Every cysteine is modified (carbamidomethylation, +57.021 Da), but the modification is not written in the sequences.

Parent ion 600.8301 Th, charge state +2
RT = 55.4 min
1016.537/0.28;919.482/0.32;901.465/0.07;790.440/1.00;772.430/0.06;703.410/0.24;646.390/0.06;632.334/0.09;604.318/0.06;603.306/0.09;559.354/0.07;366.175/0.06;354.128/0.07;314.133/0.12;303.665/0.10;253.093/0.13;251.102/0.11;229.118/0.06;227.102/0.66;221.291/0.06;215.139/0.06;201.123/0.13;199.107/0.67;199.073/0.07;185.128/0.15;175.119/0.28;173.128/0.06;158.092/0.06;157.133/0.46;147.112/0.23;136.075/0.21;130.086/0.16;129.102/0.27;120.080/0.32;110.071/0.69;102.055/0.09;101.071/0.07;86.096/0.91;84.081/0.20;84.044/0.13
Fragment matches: {"175.119": "y1 +R", "559.354": "y5", "646.390": "y6 +S", "703.410": "y7 +G", "790.440": "y8 +S", "919.482": "y9 +E", "1016.537": "y10 +P", "185.128": "b2 +AL", "158.092": "y1-NH3", "772.430": "y8-H2O", "901.465": "y9-H2O", "157.133": "a2", "173.128": "internal SL-CO", "199.107": "internal PE-CO", "201.123": "internal SL", "227.102": "internal PE", "314.133": "internal PES", "84.044": "imm(E-H2O)", "86.096": "imm(L/I)", "102.055": "imm(E)"}
Ranked matches:
1. ALPESGSSLALR | 99%
Precursor mass error: -4.5 ppm
Intensity explained: 65%
Backbone bonds with an ion: 7 of 11
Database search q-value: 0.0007
Source protein: Transmembrane protein 242 (TMEM242, Q9NWH2)
Protein positions: 70-81
Residues the ladder does not order: A1-L2, S8-L11

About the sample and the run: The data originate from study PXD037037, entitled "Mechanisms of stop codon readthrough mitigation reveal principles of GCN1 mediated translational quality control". Species listed for the study: Caenorhabditis elegans and Homo sapiens. The digesting enzyme was trypsin. Instrument: Q Exactive HF; fragmentation: HCD.